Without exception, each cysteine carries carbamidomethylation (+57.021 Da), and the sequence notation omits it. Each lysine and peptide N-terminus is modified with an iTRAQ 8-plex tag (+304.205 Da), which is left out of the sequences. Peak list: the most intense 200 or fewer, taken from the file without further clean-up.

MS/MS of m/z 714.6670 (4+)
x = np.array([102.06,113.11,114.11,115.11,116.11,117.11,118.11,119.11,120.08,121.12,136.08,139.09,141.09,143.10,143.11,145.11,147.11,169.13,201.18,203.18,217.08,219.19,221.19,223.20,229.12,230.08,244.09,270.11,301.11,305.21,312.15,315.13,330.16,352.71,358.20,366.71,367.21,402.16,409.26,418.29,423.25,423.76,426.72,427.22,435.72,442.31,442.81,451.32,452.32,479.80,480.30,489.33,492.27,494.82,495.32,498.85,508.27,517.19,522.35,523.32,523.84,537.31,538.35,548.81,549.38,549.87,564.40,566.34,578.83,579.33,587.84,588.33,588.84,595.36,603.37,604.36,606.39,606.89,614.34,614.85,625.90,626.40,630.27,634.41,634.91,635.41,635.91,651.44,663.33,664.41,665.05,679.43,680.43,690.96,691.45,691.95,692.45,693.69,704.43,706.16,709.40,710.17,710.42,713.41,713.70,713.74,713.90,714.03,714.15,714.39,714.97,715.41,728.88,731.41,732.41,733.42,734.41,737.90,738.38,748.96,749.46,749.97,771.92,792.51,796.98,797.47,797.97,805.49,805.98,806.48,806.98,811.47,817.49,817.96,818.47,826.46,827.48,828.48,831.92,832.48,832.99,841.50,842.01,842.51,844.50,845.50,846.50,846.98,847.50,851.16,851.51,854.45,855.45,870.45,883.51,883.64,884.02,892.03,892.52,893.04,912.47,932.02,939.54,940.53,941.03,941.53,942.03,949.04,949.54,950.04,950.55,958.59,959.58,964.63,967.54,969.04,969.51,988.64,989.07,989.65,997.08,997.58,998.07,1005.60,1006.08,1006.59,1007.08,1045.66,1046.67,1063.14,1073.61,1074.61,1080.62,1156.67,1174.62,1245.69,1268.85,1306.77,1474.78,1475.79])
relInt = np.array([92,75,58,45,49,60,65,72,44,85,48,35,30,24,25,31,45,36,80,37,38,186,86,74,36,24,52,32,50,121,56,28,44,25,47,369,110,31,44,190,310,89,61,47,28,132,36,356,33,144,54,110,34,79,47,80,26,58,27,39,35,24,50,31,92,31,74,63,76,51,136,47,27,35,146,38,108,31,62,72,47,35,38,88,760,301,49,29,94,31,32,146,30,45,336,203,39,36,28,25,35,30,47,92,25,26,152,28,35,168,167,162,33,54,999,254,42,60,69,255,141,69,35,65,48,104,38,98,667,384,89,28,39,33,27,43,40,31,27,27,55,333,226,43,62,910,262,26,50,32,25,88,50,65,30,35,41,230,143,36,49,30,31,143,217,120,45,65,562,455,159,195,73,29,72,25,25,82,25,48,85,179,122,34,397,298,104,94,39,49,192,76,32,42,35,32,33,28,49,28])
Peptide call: LANEIIDTANDIGNTIKK
Reliability: secure, 99%
Mods: only the fixed ones
Monoisotopic mass: 2854.6532 Da
Share of listed intensity explained: 64%
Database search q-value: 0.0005
Source protein: Small ribosomal subunit protein uS7c (rps7, A0T0K5)
Protein positions: 120-137
Observed mass: 2854.639 Da
Order not fixed by the main ion series: none
Fragment ions: 102.06 immonium E, 113.11 reporter, 114.11 reporter, 115.11 reporter, 116.11 reporter, 117.11 reporter, 118.11 reporter, 119.11 reporter, 121.12 reporter, 217.08 int. DT, 229.12 int. ID, 230.08 int. ND, 244.09 int. NE, 301.11 int. AND, 305.21 tag ion, 312.15 int. IDT-H2O, 315.13 int. ANE, 330.16 int. IDT, 402.16 int. DTAN, 418.29 b1, 442.31 y2++, 442.81 y2++ isotope, 451.32 y1, 452.32 y1 isotope, 489.33 b2, 498.85 y3++, 549.38 y4++, 603.37 b3, 606.39 y5++, 606.89 y5++ isotope, 625.90 y6-H2O++, 626.40 y6-H2O++ isotope, 634.91 y6++, 635.41 y6++ isotope, 635.91 y6++ 2nd isotope, 691.45 y7++, 691.95 y7++ isotope, 692.45 y7++ 2nd isotope, 710.17 precursor-H2O++++, 710.42 precursor-H2O++++ isotope, 732.41 b4, 733.42 b4 isotope, 748.96 y8++, 749.46 y8++ isotope, 749.97 y8++ 2nd isotope, 796.98 y9-H2O++, 797.47 y9-NH3++, 797.97 y9-NH3++ isotope, 805.98 y9++, 806.48 y9++ isotope, 806.98 y9++ 2nd isotope, 832.99 y10-NH3++, 841.50 y10++, 842.01 y10++ isotope, 842.51 y10++ 2nd isotope, 845.50 b5, 846.50 b5 isotope, 847.50 b5 2nd isotope, 883.51 y11-NH3++, 884.02 y11-NH3++ isotope, 892.03 y11++, 940.53 y12-H2O++, 941.03 y12-NH3++, 941.53 y12-NH3++ isotope, 942.03 y12-NH3++ 2nd isotope, 949.54 y12++, 950.04 y12++ isotope, 950.55 y12++ 2nd isotope, 958.59 b6, 959.58 b6 isotope, 997.08 y13-H2O++, 997.58 y13-NH3++, 998.07 y13-NH3++ isotope, 1006.08 y13++, 1006.59 y13++ isotope, 1073.61 b7, 1074.61 b7 isotope, 1245.69 b9

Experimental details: Source species: Phaeodactylum tricornutum. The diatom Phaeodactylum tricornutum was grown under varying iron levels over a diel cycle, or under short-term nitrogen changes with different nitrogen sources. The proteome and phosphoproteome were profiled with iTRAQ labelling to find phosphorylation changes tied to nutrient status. Conditions of this sample: material: cells. The protease used was trypsin. MS used: LTQ Orbitrap Velos.